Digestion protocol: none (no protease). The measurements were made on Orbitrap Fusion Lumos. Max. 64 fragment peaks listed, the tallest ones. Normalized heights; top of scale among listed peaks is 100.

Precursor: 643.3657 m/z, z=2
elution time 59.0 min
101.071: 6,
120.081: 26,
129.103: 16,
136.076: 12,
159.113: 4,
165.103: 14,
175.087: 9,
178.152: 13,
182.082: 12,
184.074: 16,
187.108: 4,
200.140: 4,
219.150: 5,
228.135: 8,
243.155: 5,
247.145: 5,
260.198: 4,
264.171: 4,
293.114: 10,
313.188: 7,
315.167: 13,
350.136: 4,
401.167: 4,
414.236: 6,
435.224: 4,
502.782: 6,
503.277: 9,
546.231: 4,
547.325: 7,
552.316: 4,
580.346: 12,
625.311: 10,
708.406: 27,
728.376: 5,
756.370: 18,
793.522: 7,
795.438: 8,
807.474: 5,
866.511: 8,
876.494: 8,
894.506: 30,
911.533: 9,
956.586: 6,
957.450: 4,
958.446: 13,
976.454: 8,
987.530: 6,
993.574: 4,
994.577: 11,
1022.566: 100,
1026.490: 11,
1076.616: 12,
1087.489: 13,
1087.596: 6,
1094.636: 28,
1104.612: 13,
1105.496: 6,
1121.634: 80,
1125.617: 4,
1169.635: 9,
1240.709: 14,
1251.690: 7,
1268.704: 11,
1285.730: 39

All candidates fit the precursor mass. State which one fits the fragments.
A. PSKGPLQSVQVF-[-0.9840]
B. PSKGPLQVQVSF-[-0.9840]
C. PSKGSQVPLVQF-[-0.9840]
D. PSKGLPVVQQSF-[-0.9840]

Answer: A
How many b and y ions does each candidate match? 9 for A, 6 for B, 5 for C and 4 for D.

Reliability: almost certain
Peak labels: imm Q 101.071 | imm F 120.081 | internal SV-CO 159.113 | y1 165.103 | internal SV 187.108 | internal VQ-CO 200.140 | internal VQ 228.135 | y2 264.171 | b3 313.188 | internal QSV 315.167 | internal SVQV 414.236 | b10-H2O²⁺ 502.782 | b10-NH3²⁺ 503.277 | b11-H2O²⁺ 552.316 | b6 580.346 | b7 708.406 | b8 795.438 | a9 866.511 | b9-H2O 876.494 | b9 894.506 | a10 994.577 | b10 1022.566 | b11-NH3 1104.612 | b11 1121.634 | prec 1285.730